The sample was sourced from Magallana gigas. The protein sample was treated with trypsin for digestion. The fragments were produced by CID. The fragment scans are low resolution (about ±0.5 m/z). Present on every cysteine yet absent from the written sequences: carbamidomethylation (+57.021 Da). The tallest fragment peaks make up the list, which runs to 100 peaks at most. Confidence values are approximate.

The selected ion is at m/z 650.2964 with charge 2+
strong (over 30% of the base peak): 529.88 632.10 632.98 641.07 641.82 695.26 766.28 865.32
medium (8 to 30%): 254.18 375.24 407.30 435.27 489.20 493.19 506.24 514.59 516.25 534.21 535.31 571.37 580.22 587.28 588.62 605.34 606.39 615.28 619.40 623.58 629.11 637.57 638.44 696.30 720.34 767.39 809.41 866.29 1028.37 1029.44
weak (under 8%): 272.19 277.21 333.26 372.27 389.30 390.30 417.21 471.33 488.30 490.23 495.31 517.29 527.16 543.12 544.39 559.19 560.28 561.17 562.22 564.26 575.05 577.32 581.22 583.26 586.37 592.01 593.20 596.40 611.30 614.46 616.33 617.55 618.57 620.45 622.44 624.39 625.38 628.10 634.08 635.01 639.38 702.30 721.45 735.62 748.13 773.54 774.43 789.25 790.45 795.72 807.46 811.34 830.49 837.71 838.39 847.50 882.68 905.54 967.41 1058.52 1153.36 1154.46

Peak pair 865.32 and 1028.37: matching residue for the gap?
Difference 163.05, in line with tyrosine (Y) (residue mass 163.06).

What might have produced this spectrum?
#1 GTLYVADSCGEK (confidence 0.99)

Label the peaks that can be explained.
254.18 (b3-H2O+); 272.19 (b3+); 333.26 (y3+); 407.30 (a4+); 417.21 (b4-H2O+); 435.27 (b4+); 493.19 (y4+); 506.24 (a5+); 516.25 (b5-H2O+); 534.21 (b5+); 535.31 (b5+ 13C); 571.37 (y10++); 580.22 (y5+); 581.22 (y5+ 13C); 587.28 (b6-H2O+); 605.34 (b6+); 606.39 (b6+ 13C); 641.07 (precursor-H2O++); 695.26 (y6+); 696.30 (y6+ 13C); 702.30 (b7-H2O+); 720.34 (b7+); 721.45 (b7+ 13C); 766.28 (y7+); 767.39 (y7+ 13C); 807.46 (b8+); 865.32 (y8+); 866.29 (y8+ 13C); 967.41 (b9+); 1028.37 (y9+); 1029.44 (y9+ 13C)

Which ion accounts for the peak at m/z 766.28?
The ion at m/z 766.28 is y7+, corresponding to the last 7 residues (ADSCGEK), charge 1+.

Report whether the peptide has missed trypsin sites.
None were missed.

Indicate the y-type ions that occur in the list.
y3, y4, y5, y6, y7, y8, y9 and y10.